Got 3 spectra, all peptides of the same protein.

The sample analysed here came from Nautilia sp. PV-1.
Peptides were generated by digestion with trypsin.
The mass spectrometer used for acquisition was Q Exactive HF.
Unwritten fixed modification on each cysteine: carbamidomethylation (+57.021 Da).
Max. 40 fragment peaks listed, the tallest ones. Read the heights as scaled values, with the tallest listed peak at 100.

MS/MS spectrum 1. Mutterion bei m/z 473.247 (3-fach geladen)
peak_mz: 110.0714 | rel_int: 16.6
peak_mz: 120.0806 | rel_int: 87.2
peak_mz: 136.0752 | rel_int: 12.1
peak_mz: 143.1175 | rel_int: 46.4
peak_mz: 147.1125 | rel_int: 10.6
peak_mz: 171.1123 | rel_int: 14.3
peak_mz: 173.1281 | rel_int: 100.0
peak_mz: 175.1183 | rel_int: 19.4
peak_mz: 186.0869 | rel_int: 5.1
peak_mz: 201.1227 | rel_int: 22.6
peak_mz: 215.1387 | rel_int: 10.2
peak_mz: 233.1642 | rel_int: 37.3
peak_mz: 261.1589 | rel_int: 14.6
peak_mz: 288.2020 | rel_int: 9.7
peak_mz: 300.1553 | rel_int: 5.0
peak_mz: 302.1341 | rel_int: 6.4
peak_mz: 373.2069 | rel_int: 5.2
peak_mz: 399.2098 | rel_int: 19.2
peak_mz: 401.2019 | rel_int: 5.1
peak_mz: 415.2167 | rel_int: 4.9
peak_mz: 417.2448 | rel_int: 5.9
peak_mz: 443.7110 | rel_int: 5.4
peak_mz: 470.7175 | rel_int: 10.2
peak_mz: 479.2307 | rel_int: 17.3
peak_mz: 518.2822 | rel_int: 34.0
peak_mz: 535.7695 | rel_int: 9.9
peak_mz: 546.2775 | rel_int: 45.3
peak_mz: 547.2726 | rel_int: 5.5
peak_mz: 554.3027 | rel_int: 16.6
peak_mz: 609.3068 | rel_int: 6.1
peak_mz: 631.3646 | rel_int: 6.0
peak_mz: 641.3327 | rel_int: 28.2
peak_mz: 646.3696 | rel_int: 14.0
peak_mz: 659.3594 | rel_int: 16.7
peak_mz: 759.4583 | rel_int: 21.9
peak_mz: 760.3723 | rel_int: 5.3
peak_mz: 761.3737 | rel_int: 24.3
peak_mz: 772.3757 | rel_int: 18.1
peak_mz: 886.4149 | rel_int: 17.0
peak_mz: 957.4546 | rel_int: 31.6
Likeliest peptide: SLFLANMSHEIR
ID confidence: very high, 99%
Fragment matches: 110.0714 -> imm H | 120.0806 -> imm F | 173.1281 -> a2 | 175.1183 -> y1 | 186.0869 -> internal-AN | 201.1227 -> b2 | 233.1642 -> internal-LF-CO | 261.1589 -> internal-LF | 288.2020 -> y2 | 417.2448 -> y3 | 443.7110 -> y7^2+ | 470.7175 -> y8-NH3^2+ | 479.2307 -> y8^2+ | 535.7695 -> y9^2+ | 554.3027 -> y4 | 609.3068 -> y10^2+ | 641.3327 -> y5 | 760.3723 -> b7-NH3 | 772.3757 -> y6 | 886.4149 -> y7 | 957.4546 -> y8

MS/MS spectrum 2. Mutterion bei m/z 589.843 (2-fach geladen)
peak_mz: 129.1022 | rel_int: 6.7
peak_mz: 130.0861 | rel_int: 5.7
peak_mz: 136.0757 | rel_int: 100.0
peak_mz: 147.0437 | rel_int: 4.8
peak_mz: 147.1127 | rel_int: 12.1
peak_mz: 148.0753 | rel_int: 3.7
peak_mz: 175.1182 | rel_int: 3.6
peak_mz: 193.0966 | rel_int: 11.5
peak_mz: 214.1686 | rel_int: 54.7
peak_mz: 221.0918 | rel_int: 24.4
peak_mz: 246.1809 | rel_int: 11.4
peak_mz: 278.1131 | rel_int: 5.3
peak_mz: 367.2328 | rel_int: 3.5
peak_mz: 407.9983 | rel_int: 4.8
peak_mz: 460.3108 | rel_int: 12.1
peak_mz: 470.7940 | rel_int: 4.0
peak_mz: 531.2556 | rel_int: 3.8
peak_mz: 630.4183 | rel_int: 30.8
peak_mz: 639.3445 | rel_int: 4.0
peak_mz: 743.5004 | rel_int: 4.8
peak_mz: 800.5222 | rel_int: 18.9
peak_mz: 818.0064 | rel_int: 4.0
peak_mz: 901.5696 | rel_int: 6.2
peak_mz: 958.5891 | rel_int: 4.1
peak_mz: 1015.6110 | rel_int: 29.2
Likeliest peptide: YGGTGLGLTIVK
ID confidence: very high, 99%
Fragment matches: 129.1022 -> y1-H2O | 130.0861 -> y1-NH3 | 136.0757 -> imm Y | 147.1127 -> y1 | 193.0966 -> a2 | 221.0918 -> b2 | 246.1809 -> y2 | 278.1131 -> b3 | 460.3108 -> y4 | 470.7940 -> y10-H2O^2+ | 531.2556 -> b6-H2O | 630.4183 -> y6 | 743.5004 -> y7 | 800.5222 -> y8 | 901.5696 -> y9 | 958.5891 -> y10 | 1015.6110 -> y11

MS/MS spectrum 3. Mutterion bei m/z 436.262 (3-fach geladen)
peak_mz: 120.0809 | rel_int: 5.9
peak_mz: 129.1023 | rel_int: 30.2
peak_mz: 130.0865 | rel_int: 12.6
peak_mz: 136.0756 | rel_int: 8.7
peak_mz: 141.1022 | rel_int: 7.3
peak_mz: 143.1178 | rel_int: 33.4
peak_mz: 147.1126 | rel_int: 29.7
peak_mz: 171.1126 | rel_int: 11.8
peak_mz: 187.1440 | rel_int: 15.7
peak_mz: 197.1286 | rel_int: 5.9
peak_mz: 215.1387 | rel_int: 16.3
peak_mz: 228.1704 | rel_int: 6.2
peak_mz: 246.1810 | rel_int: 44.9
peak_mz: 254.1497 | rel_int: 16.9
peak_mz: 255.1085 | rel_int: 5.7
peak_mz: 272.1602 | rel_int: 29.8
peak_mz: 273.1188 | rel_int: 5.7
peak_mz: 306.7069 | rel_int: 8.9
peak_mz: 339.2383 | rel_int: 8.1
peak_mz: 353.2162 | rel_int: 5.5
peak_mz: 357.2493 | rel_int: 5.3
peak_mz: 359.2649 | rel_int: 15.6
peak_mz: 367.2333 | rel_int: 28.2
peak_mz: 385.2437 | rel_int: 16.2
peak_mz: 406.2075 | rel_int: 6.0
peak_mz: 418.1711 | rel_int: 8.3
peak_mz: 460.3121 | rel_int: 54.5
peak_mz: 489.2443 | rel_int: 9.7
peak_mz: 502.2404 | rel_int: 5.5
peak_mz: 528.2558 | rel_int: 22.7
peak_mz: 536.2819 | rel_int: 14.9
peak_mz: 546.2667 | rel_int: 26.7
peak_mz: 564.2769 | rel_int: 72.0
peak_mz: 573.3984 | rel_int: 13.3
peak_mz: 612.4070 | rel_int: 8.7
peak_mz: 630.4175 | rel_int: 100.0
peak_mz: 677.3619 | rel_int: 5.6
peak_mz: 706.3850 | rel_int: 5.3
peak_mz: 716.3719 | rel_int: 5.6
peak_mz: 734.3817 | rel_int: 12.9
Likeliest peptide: KYGGTGLGLTIVK
ID confidence: very high, 99%
Fragment matches: 129.1023 -> y1-H2O | 130.0865 -> y1-NH3 | 136.0756 -> imm Y | 143.1178 -> internal-GL-CO | 147.1126 -> y1 | 171.1126 -> internal-GL | 187.1440 -> internal-LT-CO | 197.1286 -> internal-LT-H2O | 215.1387 -> internal-LT | 228.1704 -> y2-H2O | 246.1810 -> y2 | 254.1497 -> internal-TGL-H2O | 272.1602 -> internal-TGL | 273.1188 -> internal-GGTG | 306.7069 -> y6-H2O^2+ | 359.2649 -> y3 | 385.2437 -> internal-LGLT | 406.2075 -> b4 | 460.3121 -> y4 | 489.2443 -> b5-H2O | 536.2819 -> a6 | 546.2667 -> b6-H2O | 564.2769 -> b6 | 573.3984 -> y5 | 612.4070 -> y6-H2O | 630.4175 -> y6 | 677.3619 -> b7 | 706.3850 -> a8 | 716.3719 -> b8-H2O | 734.3817 -> b8

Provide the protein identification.
Sensory/regulatory protein RpfC (NAMH_1274, B9L5M9, Nautilia profundicola).

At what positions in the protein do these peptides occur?
SLFLANMSHEIR (396-407), KYGGTGLGLTIVK (581-593), YGGTGLGLTIVK (582-593).

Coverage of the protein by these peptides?
Together they cover 25 out of 1030 residues (2%).